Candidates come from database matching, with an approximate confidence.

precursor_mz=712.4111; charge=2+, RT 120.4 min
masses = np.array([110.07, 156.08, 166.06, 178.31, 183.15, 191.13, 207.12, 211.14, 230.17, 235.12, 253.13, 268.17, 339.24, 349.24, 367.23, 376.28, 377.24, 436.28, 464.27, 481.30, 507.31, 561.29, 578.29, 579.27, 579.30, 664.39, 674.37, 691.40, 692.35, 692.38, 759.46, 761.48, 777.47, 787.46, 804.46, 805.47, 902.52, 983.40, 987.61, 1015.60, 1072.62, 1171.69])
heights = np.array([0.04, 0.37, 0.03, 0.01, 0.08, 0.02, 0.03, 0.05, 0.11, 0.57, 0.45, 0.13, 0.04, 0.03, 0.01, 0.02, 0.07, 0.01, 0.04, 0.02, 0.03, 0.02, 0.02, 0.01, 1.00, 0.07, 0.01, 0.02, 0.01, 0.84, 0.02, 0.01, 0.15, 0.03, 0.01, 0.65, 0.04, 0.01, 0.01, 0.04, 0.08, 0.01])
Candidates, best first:
1. (+229.16)-FSDLIPIGVPH	0.99
PTMs: a TMT 6/10/11-plex tag on the N-terminus
Calculated mass: 1422.8074 Da
Error: +0.2 ppm
Share of listed intensity explained: 94%
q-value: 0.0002
Taxon: Mus musculus
Observed mass: 1422.808 Da
Cleavage: one end was not made by the enzyme
Fragment annotation: 156.08 y1 +H, 253.13 y2 +P, 377.24 b1 +(+229.16)-F, 464.27 b2 +S, 579.30 b3 +D, 692.38 b4 +L, 805.47 b5 +I, 902.52 b6 +P, 1015.60 b7 +I, 1072.62 b8 +G, 1171.69 b9 +V, 235.12 y2-H2O, 561.29 b3-H2O, 674.37 b4-H2O, 787.46 b5-H2O, 349.24 a1, 436.28 a2, 664.39 a4, 777.47 a5, 987.61 a7, 183.15 internal-IP-CO, 211.14 internal-IP, 268.17 internal-PIG, 367.23 internal-PIGV, 110.07 imm H, 230.17 tag ion

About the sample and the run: The sample was taken from Mus musculus. Recorded for this sample: material: jejunal tissue. Digest: trypsin. These are HCD spectra acquired on Orbitrap Fusion Lumos.